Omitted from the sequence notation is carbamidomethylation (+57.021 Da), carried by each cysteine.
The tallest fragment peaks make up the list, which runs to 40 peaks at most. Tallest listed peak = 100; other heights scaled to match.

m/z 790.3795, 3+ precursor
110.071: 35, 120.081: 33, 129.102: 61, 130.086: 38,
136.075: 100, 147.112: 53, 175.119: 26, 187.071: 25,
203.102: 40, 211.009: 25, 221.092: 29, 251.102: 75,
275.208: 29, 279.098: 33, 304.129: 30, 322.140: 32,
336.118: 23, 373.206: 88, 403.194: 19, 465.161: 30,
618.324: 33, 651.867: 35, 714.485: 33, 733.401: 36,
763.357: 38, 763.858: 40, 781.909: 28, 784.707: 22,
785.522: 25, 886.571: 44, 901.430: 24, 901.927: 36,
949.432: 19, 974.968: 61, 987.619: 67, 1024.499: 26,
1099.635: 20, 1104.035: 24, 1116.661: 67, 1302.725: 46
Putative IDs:
#1 YGTVFYLHCNLERDEVPEK	90%
PTMs: only the fixed ones | Formula: C106H157N27O33S | Precursor mass error: +0.4 ppm | Intensity explained: 51% | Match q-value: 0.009
Annotated peaks: 110.071 imm(H), 120.081 imm(F), 129.102 y1-H2O, 130.086 y1-NH3, 136.075 imm(Y), 147.112 y1, 221.092 b2, 304.129 b3-H2O, 322.140 b3, 373.206 y3, 403.194 b4-H2O, 763.357 y12++, 763.858 y12++ iso1, 784.707 prec-NH3+++, 901.430 y14++, 901.927 y14++ iso1, 949.432 b15++, 974.968 y15++, 1024.499 y16++

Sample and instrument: Experimental condition: organism: Brassica napus; material: rapeseed protein isolate; extract: alkaline extraction, acid precipitation, soluble at pH 7.2, ultrafiltration 3 kDa. Protease for the digest: trypsin. Fragmentation by HCD; spectra measured on Orbitrap Exploris 480.